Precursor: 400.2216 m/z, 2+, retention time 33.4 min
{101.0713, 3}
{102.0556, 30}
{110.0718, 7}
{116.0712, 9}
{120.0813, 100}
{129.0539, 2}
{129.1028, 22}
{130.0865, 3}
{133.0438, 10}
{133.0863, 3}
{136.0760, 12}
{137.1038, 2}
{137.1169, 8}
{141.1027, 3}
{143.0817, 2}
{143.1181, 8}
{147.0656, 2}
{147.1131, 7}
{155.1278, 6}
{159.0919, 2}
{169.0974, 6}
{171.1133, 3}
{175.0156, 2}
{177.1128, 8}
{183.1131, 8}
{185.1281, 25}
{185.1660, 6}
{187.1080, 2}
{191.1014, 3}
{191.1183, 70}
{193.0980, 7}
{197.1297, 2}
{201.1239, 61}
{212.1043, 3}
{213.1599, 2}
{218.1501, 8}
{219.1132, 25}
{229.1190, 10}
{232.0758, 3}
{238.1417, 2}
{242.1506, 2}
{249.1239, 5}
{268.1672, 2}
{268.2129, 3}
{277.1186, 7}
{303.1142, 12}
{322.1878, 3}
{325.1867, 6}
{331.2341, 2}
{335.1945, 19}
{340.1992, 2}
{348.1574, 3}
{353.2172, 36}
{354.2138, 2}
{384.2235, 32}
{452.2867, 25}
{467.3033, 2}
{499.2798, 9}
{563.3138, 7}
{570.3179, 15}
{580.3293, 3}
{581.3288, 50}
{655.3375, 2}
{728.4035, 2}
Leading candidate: AFEVPAR[Label:13C(6)15N(4)] - 0.98
Chemical formula: C30[13C]6H56N6[15N]4O10
Monoisotopic mass: 798.4264 Da
Cleavages seen: 5 of 6
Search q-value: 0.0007
Order taken from the database: P5-A6
Marked peaks: {"102.0556": "imm E", "120.0813": "imm F", "141.1027": "internal PA-CO", "169.0974": "internal PA", "185.1281": "y1", "191.1183": "a2", "197.1297": "internal VP", "201.1239": "internal EV-CO", "219.1132": "b2", "229.1190": "internal EV", "249.1239": "internal FE-CO", "268.1672": "internal VPA", "277.1186": "internal FE", "348.1574": "b3", "353.2172": "y3", "452.2867": "y4", "563.3138": "y5-H2O", "581.3288": "y5", "728.4035": "y6"}

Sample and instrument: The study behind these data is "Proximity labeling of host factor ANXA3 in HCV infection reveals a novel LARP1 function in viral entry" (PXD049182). Conditions of this sample: organism: Homo sapiens; hepatitis C virus; strain: Huh7.5; material: cell lysate streptavidin pull-down; extract: biotinylated proteins, streptavidin enrichment, in-gel trypsin digest. The protease used was trypsin. Fragment spectra were generated by HCD and measured on Q Exactive.